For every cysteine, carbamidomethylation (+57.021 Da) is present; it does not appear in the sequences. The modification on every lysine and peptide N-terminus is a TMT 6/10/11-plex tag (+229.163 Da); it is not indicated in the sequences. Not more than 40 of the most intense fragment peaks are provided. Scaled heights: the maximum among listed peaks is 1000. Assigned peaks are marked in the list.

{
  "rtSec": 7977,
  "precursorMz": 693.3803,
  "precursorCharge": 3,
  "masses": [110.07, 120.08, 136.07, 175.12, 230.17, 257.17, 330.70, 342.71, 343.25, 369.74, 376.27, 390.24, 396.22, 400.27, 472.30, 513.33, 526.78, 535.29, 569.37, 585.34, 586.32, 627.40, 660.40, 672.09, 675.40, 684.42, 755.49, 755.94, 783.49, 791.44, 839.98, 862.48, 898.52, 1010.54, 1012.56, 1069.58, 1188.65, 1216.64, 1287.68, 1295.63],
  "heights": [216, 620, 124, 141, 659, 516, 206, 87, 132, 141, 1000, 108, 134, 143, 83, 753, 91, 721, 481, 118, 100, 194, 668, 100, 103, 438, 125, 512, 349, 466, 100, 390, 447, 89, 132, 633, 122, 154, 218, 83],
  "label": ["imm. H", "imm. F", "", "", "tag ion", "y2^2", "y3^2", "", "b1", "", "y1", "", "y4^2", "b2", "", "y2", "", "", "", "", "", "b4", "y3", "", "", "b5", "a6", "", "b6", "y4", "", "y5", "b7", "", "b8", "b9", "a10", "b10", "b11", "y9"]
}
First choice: LGLNGVDNGFAMFHK
Estimated probability: 99%
Other possibilities: nothing close
Modified residues: only the fixed ones
Elemental formula: C89[13C]8H150N22[15N]2O24S
Monoisotopic mass: 2077.1185 Da
Explained intensity: 74%
Bonds covered: 13 of 14
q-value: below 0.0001
Protein match: Acyl-coenzyme A oxidase (ACOX3, A0ABI7Z2U2)
Residues: 251-265
Organism: Felis catus

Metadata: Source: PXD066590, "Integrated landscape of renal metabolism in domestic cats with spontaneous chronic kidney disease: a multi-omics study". The biological source of the sample is Felis catus. Recorded for this sample: material: kidney cortex. The peptides come from proteins digested with trypsin. Run on Orbitrap Fusion Lumos.